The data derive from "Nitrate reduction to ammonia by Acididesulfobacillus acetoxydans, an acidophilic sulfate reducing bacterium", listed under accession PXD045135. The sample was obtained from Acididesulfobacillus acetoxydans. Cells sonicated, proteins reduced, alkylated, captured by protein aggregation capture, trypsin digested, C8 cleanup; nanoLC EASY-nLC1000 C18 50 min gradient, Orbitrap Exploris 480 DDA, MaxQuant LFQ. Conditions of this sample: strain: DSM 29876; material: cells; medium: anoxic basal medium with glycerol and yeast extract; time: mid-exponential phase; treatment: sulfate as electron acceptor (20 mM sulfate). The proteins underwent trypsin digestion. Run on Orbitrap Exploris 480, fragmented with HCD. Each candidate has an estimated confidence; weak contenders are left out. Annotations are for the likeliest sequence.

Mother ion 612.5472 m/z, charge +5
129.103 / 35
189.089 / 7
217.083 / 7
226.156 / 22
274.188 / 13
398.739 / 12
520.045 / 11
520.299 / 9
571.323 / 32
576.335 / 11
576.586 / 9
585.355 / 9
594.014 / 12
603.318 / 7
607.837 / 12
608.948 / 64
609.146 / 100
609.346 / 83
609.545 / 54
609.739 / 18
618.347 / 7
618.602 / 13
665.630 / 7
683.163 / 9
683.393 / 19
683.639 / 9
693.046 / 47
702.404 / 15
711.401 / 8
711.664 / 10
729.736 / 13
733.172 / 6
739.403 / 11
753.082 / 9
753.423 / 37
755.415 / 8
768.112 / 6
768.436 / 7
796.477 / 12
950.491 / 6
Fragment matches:
274.188: y2 +VR
571.323: y5 +PAE
796.477: y7 +PK
398.739: y7^2+
594.014: y16^3+
693.046: y19^3+ +PAE
768.112: y21^3+ +PK
217.083: b2 +ES
739.403: b7-18
189.089: a2
608.948: p-18^5+
609.146: p-17^5+
226.156: int(PK)
609.346: p-17^5+ isotope
609.545: p-17^5+ 2nd isotope
Putative peptide: ESIAKVEPKPAEVRESIAKAEPKPAEVR (90%)
Mods: none
Molecular formula: C134H228N38O43
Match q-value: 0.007
Protein's organism: Acididesulfobacillus acetoxydans
Precursor neutral mass: 3057.700 Da